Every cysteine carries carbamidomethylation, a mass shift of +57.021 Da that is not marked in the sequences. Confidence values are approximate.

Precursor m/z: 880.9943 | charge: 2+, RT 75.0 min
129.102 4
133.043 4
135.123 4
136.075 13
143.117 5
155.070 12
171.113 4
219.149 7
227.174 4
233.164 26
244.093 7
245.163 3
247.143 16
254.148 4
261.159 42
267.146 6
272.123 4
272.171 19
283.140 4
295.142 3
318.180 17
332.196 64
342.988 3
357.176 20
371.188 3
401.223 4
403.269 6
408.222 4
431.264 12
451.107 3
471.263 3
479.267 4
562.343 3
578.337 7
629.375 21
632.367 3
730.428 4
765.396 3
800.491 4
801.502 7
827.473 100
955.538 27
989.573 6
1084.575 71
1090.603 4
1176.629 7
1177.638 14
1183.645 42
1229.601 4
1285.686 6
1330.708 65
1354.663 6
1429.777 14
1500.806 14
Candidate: FLAVFVEQPTPFLPR, near certain, 99%
Modified residues: none; Elemental formula: C87H129N19O20; Precursor error: +4.5 ppm; Source protein: Multifunctional procollagen lysine hydroxylase and glycosyltransferase LH3 (PLOD3, O60568); Residues whose order the peaks leave open: F1-L2, P11-L13, P14-R15
Labelled peaks: y7+ = 827.473, y9+ = 1084.575, y11+ = 1330.708, b3+ = 332.196, y10+ = 1183.645, b2+ = 261.159, y8+ = 955.538, a2+ = 233.164, y5+ = 629.375, internal-VEQ = 357.176, y2+ = 272.171, internal-AVF = 318.180, internal-VF = 247.143, y13+ = 1500.806, y12+ = 1429.777, b4+ = 431.264, internal-VF-CO = 219.149, b5+ = 578.337, a4+ = 403.269, internal-AV-CO = 143.117, internal-AV = 171.113, y6+ = 730.428

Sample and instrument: Taxonomy: Homo sapiens. Fragmentation technique: HCD.